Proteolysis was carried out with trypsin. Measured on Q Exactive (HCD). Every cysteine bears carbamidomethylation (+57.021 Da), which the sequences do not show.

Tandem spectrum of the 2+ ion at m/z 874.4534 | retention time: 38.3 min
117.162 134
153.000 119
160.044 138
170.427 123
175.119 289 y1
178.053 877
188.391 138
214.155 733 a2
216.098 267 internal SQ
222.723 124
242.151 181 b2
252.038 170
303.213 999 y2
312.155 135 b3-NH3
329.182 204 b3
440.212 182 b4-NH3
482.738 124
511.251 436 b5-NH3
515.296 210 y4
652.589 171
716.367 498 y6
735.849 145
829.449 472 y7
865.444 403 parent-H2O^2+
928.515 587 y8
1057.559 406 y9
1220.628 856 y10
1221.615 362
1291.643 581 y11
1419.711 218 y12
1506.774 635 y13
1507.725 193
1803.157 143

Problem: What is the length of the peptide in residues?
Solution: 15 amino acid residues.

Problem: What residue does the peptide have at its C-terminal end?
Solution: It is arginine (R).

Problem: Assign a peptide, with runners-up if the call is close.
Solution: {"QISQAYEVLSNPDKR": "99%"}

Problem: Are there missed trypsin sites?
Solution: missed=1; after K14.